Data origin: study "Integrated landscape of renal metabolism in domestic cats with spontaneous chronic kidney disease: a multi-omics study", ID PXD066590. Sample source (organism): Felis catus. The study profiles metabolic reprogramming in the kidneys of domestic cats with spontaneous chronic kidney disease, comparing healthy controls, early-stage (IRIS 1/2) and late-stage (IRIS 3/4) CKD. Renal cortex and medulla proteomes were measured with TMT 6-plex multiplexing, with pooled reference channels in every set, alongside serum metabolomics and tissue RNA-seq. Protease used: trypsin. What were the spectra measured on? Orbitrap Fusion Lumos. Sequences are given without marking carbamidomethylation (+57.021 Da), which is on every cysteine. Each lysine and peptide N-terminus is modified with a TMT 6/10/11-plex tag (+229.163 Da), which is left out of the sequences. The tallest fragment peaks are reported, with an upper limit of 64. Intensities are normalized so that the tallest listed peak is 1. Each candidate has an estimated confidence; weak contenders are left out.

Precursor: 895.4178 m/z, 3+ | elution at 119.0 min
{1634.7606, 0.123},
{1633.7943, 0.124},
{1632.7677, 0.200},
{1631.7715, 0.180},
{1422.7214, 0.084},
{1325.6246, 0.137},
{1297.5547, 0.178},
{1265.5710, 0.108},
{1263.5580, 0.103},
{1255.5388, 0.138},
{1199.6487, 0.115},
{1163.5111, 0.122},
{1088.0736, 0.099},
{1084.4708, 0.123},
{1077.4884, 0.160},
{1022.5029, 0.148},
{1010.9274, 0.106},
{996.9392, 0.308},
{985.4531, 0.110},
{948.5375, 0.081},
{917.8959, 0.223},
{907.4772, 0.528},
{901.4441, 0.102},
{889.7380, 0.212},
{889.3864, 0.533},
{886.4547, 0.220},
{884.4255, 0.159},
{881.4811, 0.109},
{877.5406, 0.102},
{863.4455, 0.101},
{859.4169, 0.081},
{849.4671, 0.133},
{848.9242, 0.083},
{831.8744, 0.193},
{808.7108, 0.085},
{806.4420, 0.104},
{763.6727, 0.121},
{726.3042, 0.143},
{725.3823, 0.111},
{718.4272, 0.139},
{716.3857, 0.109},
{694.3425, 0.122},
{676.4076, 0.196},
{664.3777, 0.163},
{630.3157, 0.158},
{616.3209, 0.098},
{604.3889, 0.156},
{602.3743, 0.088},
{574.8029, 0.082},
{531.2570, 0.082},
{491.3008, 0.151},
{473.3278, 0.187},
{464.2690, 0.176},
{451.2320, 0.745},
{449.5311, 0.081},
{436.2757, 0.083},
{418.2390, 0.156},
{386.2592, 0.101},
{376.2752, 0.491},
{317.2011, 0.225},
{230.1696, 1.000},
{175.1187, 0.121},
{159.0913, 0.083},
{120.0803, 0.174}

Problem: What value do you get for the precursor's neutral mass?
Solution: It comes to 2683.232 Da, via (m/z − 1.00728) × 3.

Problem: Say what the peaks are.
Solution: imm. F (120.0803), imm. W (159.0913), y1 (175.1187), tag ion (230.1696), y4 (418.2390), b6++ (451.2320), b3 (531.2570), b9++ (630.3157), y6 (664.3777), b10++ (694.3425), b12++ (831.8744), b6-NH3 (884.4255), b13++ (889.3864), p-NH3+++ (889.7380), b6 (901.4441), y8 (907.4772), b14++ (917.8959), b15++ (1010.9274), y9 (1022.5029), y18++ (1077.4884), b16++ (1084.4708), y20++ (1163.5111), y11 (1297.5547)

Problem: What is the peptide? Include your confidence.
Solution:
1. EGDRVDVMQQCDDGWFVGVSR	99%

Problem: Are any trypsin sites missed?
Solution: The missed-cleavage count is 1, with no cut after R4.

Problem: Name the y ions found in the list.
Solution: y1, y4, y6, y8, y9, y11, y18 and y20.